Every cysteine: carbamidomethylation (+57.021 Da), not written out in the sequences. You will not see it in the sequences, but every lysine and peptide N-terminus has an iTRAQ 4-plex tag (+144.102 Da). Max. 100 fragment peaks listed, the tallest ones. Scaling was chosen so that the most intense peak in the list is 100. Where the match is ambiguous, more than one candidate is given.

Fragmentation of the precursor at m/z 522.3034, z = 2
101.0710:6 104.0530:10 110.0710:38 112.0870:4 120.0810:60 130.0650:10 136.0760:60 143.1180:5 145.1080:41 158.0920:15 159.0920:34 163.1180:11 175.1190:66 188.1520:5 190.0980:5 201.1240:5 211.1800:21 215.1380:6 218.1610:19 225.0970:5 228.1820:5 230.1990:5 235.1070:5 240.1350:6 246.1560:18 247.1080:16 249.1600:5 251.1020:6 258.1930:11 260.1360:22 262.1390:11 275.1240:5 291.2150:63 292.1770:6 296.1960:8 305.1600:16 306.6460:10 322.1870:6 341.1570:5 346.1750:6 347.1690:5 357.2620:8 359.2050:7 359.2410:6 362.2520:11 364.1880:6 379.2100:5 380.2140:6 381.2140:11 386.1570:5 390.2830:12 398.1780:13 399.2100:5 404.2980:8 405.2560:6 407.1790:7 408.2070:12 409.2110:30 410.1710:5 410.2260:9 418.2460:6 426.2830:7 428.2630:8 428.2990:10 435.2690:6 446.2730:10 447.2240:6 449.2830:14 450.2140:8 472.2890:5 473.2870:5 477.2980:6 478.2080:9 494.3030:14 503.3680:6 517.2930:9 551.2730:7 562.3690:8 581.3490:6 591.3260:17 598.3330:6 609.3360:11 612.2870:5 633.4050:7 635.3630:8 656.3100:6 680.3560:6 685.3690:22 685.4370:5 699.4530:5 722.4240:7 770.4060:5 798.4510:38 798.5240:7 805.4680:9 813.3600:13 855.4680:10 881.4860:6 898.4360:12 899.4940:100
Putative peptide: TLLSYFR 60%
Observed mass: 1042.592 Da
Peaks accounted for:
- 175.1190: y1
- 322.1870: y2
- 685.3690: y5
- 798.4510: y6
- 246.1560: b1
- 359.2410: b2
- 722.4240: b5
- 158.0920: y1-NH3
- 305.1600: y2-NH3
- 218.1610: a1
- 346.1750: internal-LSY-H2O
- 364.1880: internal-LSY
- 112.0870: Imm-R-NH3
- 120.0810: Imm-F
- 136.0760: Imm-Y
- 145.1080: tag ion

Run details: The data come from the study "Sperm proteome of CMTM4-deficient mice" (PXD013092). Source species: Mus musculus. Experimental condition: material: sperm; itraq mix: Cmtm4 knockout and wild type. The enzyme used for digestion was trypsin. MS/MS acquired on Q Exactive.